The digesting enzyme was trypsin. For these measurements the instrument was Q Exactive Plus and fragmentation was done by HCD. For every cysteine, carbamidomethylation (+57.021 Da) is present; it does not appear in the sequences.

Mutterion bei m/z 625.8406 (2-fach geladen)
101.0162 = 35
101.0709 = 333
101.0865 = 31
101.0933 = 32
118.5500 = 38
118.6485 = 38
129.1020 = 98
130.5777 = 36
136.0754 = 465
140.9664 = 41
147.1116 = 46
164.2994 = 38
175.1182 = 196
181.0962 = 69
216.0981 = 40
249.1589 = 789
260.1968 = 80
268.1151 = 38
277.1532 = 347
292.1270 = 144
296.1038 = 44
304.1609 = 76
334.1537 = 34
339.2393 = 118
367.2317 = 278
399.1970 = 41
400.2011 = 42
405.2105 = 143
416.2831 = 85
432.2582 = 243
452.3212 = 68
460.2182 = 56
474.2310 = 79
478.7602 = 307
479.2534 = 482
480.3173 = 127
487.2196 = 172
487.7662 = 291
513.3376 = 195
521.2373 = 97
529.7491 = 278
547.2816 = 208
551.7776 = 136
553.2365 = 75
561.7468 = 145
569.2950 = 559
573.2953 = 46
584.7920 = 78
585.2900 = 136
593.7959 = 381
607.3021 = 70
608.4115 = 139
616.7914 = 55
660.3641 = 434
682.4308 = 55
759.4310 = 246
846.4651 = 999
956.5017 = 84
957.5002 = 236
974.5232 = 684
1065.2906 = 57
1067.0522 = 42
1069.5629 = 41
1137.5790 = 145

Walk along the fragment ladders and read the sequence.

A precursor at m/z 625.8406 with charge 2+ means a neutral mass of 1249.667 Da.

The y ions, taken from the C-terminus, build up from water plus a proton (19.018):
y1 175.1182: +156.1004 = R
y2 304.1609: +129.0427 = E
y3 432.2582: +128.0973 = K
y4 547.2816: +115.0234 = D
y5 660.3641: +113.0825 = L/I
y6 759.4310: +99.0669 = V
y7 846.4651: +87.0341 = S
y8 974.5232: +128.0581 = Q
y9 1137.5790: +163.0558 = Y
The last y ion falls 113.09 short of MH+, which corresponds to L/I

b series (read from the N-terminus; start 1.007, a proton):
b2 277.1532: +276.1459 = a gap, perhaps L/I + Y
b3 405.2105: +128.0573 = Q

The matching peptide is IYQSVIDKER; 1249.667 Da is its calculated mass. Note that the steps do not separate L from I.

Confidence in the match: near certain, 99%
What each peak is:
846.4651,y7
249.1589,a2
974.5232,y8
569.2950,y9^2
479.2534,y8-NH3^2
136.0754,imm. Y
660.3641,y5
277.1532,b2
101.0709,imm. Q
478.7602,y8-H2O^2
487.7662,y8^2
759.4310,y6
432.2582,y3
957.5002,y8-NH3
547.2816,y4
175.1182,y1
1137.5790,y9
292.1270,internal YQ
405.2105,b3
956.5017,y8-H2O
474.2310,b4-H2O
304.1609,y2
573.2953,b5-H2O
216.0981,internal QS